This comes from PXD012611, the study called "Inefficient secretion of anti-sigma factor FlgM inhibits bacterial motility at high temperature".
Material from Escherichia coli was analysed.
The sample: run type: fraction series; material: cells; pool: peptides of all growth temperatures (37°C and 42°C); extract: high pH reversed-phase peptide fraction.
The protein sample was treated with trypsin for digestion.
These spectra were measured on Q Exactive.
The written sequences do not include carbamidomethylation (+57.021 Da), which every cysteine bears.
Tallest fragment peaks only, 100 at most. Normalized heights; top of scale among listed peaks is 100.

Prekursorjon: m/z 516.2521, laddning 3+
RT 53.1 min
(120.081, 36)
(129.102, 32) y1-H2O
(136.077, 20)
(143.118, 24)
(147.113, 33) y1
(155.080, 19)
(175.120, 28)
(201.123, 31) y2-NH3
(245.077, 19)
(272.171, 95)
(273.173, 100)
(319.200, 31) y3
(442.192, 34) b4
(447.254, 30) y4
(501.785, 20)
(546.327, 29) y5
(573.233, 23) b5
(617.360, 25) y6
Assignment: SPQEMIDEAVQTAK [99%]
Calculated monoisotopic mass: 1545.7345 Da
Mass error: -0.0 ppm
Intensity explained: 43%
Bonds covered: 7 of 13
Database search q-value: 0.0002
From protein: Periplasmic beta-glucosidase (bglX, P33363)
Species: Escherichia coli
Neutral mass: 1545.734 Da